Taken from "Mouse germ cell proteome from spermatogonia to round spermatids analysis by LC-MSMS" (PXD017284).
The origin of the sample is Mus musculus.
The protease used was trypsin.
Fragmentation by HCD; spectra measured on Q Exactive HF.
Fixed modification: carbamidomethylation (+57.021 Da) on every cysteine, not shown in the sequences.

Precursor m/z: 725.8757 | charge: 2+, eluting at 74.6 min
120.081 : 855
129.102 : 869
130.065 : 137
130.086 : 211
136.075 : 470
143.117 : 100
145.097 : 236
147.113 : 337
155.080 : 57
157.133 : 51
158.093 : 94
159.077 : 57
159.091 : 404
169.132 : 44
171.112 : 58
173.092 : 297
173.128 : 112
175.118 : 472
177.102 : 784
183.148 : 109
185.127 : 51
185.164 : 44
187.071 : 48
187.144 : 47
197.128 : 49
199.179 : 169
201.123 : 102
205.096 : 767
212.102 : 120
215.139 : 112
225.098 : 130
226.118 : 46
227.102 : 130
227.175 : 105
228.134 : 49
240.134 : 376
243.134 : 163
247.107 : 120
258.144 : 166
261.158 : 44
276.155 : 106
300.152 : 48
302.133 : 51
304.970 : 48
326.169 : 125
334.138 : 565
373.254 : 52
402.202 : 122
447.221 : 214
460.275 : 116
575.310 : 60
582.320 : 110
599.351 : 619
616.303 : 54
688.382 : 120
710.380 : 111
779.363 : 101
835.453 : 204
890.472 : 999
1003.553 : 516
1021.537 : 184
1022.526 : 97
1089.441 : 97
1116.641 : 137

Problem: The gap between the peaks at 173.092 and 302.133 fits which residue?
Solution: The gap comes to 129.041. The residue that fits is glutamate (E), residue mass 129.043.

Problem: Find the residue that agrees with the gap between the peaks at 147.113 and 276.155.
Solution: It works out to 129.042, which fits glutamate (E) (residue mass 129.043).

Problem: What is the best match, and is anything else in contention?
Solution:
1. TAEKWFLDALEK [99%]

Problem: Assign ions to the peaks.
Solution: 120.081 (imm(F)), 129.102 (y1-H2O), 130.086 (y1-NH3), 145.097 (a2), 147.113 (y1), 155.080 (b2-H2O), 159.091 (imm(W)), 173.092 (b2), 258.144 (y2-H2O), 276.155 (y2), 300.152 (int(LDA)), 302.133 (b3), 447.221 (int(FLDA)), 460.275 (y4), 575.310 (y5), 616.303 (b5), 688.382 (y6), 835.453 (y7), 1021.537 (y8)

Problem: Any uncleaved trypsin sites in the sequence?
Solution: 1 altogether: after K4.

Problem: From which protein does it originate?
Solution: Cell division cycle protein 16 homolog (Cdc16, Q8R349), residues 420 to 431.

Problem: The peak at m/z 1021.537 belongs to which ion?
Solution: The signal at m/z 1021.537 is annotated y8: the last 8 residues (WFLDALEK), charge 1+.

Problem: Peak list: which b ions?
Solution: b2, b3 and b5.